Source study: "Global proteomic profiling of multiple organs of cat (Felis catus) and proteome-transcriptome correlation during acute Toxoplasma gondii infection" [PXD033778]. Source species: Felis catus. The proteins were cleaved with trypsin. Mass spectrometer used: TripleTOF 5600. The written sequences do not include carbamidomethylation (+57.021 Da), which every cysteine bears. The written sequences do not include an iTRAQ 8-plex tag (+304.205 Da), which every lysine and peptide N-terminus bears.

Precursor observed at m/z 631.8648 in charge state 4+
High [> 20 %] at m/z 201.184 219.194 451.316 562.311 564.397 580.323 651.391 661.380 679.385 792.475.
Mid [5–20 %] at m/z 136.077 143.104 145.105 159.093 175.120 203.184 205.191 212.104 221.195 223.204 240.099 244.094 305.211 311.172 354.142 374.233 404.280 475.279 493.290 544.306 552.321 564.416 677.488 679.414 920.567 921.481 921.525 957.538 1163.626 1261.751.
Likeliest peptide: STSVIEQGGIQTVDQLIK, almost certain, 99%
Elemental formula: C96[13C]14H190N28[15N]2O36
Calculated monoisotopic mass: 2523.4369 Da
Precursor mass error: -2.7 ppm
Explained intensity: 64%
Cleavages seen: 10 of 17
Source protein: BRO1 domain-containing protein (PDCD6IP, A0ABI7WEA7)
Location: 421-438
Observed mass: 2523.430 Da
Interpreted peaks:
m/z 451.316: y1+
m/z 564.397: y2+
m/z 677.488: y3+
m/z 920.567: y5+
m/z 493.290: b2+
m/z 580.323: b3+
m/z 679.385: b4+
m/z 792.475: b5+
m/z 921.525: b6+
m/z 1163.626: b9+
m/z 475.279: b2-H2O+
m/z 562.311: b3-H2O+
m/z 661.380: b4-H2O+
m/z 552.321: a3+
m/z 651.391: a4+
m/z 244.094: int DQ
m/z 305.211: cleaved tag